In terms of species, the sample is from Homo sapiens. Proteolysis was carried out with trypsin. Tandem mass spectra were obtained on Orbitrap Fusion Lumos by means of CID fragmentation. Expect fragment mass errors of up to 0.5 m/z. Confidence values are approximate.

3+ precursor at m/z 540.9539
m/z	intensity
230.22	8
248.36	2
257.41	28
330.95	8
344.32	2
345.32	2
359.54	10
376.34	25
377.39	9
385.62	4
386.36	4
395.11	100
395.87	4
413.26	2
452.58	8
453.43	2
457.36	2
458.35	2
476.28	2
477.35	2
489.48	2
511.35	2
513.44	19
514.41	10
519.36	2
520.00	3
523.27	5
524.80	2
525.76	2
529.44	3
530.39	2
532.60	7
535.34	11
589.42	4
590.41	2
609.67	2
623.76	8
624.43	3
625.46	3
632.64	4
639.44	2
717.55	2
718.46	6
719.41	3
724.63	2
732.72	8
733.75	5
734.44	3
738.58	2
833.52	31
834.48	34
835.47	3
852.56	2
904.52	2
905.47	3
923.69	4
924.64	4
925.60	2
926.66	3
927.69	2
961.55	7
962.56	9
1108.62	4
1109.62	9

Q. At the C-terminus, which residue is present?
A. K, lysine.

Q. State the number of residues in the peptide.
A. Peptide length = 10 residues.

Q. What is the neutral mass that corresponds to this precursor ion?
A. With 1.00728 as the proton mass, (m/z − 1.00728) × 3 = 1619.840 Da.

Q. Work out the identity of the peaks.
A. 395.11 y5++; 833.52 b5; 257.41 y2++; 376.34 y1; 513.44 y2; 535.34 p-H2O+++; 359.54 y4++; 377.39 y1 13C; 330.95 y3++; 623.76 b9++; 452.58 y6++; 961.55 b7; 718.46 b4; 589.42 b3; 1108.62 b8; 719.41 b4 13C; 904.52 b6; 590.41 b3 13C; 717.55 y4; 476.28 b2

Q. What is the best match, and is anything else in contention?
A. [TMT6plex]-DMIEDAGFHK[TMT6plex] (99%)